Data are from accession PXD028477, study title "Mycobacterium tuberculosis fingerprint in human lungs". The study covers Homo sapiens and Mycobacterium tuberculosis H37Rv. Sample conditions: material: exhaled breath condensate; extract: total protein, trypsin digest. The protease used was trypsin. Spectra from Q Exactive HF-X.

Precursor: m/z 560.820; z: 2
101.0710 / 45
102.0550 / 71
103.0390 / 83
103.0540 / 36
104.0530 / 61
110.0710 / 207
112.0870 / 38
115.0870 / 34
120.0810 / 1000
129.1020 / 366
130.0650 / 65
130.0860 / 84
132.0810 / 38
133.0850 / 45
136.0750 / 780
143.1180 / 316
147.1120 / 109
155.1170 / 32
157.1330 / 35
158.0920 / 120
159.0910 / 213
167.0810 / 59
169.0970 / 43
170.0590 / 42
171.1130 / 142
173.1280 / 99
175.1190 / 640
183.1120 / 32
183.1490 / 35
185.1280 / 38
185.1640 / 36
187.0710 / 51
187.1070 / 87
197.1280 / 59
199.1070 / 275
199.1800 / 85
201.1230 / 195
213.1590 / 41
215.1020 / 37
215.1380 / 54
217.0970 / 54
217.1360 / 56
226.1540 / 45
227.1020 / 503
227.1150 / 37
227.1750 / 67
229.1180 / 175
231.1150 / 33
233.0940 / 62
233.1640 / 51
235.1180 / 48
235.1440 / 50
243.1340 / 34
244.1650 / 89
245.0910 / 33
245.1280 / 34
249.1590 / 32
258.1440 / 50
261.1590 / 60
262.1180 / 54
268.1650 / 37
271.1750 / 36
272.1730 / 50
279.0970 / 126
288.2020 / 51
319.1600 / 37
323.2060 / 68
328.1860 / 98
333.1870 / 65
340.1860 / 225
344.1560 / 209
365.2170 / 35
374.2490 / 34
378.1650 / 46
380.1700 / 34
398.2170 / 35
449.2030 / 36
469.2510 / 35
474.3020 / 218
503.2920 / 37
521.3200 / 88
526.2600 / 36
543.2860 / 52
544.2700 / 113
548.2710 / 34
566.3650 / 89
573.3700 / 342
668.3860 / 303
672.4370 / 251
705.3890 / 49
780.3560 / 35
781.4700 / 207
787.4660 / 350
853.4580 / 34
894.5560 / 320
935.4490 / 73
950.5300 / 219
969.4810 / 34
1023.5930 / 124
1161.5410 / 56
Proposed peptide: GLYDVVSVLR (secure, 99%)
PTMs: none | Chemical formula: C51H85N13O15 | Theoretical neutral mass: 1119.6288 Da | Explained intensity: 31% | Bonds covered: 7 of 9 | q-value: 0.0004 | Species: Homo sapiens | Stretches of unproven order: G1-L2, S7-V8
Peak annotations: 136.0750 = immonium Y, 175.1190 = y(1), 787.4660 = y(7), 573.3700 = y(5), 143.1180 = a(2), 672.4370 = y(6), 950.5300 = y(8), 474.3020 = y(4), 171.1130 = b(2), 158.0920 = y(1)-NH3, 288.2020 = y(2), 378.1650 = int(YDV), 112.0870 = immonium R-NH3, 271.1750 = y(2)-NH3, 449.2030 = b(4), 548.2710 = b(5)